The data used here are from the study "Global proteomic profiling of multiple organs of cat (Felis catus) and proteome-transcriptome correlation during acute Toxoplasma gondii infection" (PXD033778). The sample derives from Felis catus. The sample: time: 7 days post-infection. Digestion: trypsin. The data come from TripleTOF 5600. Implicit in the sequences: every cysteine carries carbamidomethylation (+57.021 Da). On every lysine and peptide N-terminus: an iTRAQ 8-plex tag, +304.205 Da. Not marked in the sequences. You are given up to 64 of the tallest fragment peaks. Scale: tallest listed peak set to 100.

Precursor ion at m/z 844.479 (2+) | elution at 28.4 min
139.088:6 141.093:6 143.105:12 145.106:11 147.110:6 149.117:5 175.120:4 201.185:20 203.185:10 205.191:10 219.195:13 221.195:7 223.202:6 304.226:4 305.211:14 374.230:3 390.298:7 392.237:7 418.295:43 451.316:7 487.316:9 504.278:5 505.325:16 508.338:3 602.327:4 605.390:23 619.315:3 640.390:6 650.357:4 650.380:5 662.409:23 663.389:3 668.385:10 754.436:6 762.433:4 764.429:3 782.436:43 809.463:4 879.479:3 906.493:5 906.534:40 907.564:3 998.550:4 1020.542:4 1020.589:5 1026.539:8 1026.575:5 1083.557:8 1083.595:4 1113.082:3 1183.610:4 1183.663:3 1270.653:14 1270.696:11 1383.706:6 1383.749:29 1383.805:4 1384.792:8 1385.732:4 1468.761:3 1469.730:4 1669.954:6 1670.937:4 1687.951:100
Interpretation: ISYNPFGPGK - 0.99
Modifications: only the fixed ones
Explained intensity: 60%
From protein: Galectin (LGALS4, A0ABI8AAM0)
Observed mass: 1686.943 Da
Identified fragments: {"305.211": "intact tag", "390.298": "a1", "418.295": "b1", "451.316": "y1", "487.316": "b2-H2O", "505.325": "b2", "508.338": "y2", "605.390": "y3", "640.390": "a3", "650.380": "b3-H2O", "662.409": "y4", "668.385": "b3", "754.436": "a4", "764.429": "b4-H2O", "782.436": "b4", "879.479": "b5", "906.534": "y6", "998.550": "a6", "1020.589": "y7", "1026.539": "b6", "1083.595": "b7", "1183.663": "y8", "1270.653": "y9", "1687.951": "precursor"}